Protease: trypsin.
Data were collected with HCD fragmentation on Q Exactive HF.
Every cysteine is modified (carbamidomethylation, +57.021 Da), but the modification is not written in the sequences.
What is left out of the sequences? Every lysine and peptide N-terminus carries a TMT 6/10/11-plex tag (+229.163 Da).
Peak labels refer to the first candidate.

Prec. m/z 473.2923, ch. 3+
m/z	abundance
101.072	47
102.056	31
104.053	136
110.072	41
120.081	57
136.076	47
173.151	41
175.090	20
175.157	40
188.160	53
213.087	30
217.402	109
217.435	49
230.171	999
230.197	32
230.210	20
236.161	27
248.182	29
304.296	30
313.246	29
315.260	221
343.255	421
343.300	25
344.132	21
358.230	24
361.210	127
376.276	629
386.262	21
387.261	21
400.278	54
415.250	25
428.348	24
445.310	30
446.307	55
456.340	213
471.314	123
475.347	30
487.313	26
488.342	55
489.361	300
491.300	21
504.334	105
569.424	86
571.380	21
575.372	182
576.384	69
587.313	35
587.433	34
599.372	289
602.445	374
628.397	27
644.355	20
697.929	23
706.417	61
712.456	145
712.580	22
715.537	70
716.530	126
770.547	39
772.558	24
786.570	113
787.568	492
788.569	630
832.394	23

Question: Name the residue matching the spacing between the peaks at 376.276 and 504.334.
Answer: Delta = 128.058; match: glutamine (Q) (residue mass 128.059).

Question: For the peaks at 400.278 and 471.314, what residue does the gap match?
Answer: A residue mass of 71.037, that of alanine (A), matches the observed gap of 71.036.

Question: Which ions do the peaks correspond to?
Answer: 376.28 (y1), 504.33 (y2), 575.37 (y3), 706.42 (y4), 400.28 (b2), 471.31 (b3), 599.37 (b4), 712.46 (b5), 487.31 (y2-NH3), 571.38 (a4), 101.07 (Imm-Q), 104.05 (Imm-M), 230.17 (intact tag)

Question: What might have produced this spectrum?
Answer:
1. AVAQLMAQK | 0.99